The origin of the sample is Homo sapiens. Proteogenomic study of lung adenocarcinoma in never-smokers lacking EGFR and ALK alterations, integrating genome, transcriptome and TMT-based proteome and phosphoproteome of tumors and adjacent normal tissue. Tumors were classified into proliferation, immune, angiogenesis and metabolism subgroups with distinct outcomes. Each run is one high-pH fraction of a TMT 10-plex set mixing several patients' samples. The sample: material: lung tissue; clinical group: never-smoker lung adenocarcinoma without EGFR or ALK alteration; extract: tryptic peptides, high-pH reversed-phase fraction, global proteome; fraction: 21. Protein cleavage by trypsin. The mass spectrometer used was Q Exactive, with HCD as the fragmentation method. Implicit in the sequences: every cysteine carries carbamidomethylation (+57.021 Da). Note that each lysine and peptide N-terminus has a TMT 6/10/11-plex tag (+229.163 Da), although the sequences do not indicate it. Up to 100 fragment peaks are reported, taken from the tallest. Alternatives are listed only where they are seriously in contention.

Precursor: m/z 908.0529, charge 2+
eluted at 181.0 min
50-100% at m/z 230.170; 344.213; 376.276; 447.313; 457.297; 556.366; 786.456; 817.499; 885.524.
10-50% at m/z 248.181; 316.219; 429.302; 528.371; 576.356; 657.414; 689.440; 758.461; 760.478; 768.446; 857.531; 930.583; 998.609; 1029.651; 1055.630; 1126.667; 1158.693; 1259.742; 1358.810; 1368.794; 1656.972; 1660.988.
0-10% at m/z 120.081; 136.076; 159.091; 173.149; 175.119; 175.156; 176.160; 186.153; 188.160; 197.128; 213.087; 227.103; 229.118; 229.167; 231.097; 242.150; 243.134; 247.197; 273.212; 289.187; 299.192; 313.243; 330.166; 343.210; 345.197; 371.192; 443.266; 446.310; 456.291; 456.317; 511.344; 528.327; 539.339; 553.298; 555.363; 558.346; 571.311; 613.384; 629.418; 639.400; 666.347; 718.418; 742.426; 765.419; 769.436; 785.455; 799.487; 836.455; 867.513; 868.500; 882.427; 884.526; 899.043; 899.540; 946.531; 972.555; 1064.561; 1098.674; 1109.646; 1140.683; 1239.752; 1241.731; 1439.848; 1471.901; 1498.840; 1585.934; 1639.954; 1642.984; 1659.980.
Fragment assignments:
m/z 213.09: internal TE-H2O
m/z 229.12: internal EV
m/z 230.17: tag ion
m/z 231.10: internal TE
m/z 242.15: internal LGA
m/z 243.13: internal LE
m/z 316.22: a1+
m/z 330.17: internal VTE
m/z 344.21: b1+
m/z 371.19: internal GALE
m/z 376.28: y1+
m/z 429.30: a2+
m/z 447.31: y2+
m/z 457.30: b2+
m/z 528.37: a3+
m/z 539.34: b3-NH3+
m/z 556.37: b3+
m/z 558.35: y3-H2O+
m/z 576.36: y3+
m/z 629.42: a4+
m/z 639.40: b4-H2O+
m/z 657.41: b4+
m/z 689.44: y4+
m/z 758.46: a5+
m/z 760.48: y5+
m/z 768.45: b5-H2O+
m/z 769.44: b5-NH3+
m/z 786.46: b5+
m/z 799.49: y6-H2O+
m/z 817.50: y6+
m/z 857.53: a6+
m/z 867.51: b6-H2O+
m/z 868.50: b6-NH3+
m/z 885.52: b6+
m/z 899.04: prec-H2O++
m/z 899.54: prec-NH3++
m/z 930.58: y7+
m/z 998.61: b7+
m/z 1029.65: y8+
m/z 1055.63: b8+
m/z 1098.67: a9+
m/z 1109.65: b9-NH3+
m/z 1126.67: b9+
m/z 1140.68: y9-H2O+
m/z 1158.69: y9+
m/z 1239.75: b10+
m/z 1241.73: y10-H2O+
m/z 1259.74: y10+
m/z 1358.81: y11+
m/z 1368.79: b11+
m/z 1471.90: y12+
Ranking:
  NLVTEVLGALEAK (99%)
Molecular formula: C76[13C]8H145N17[15N]2O24
Error: -0.4 ppm
Intensity explained: 86%
Bond coverage: 12 of 12
Source protein: Receptor expression-enhancing protein 6 (REEP6, Q96HR9)
Residues: 16-28
Species: Homo sapiens
Neutral mass: 1814.091 Da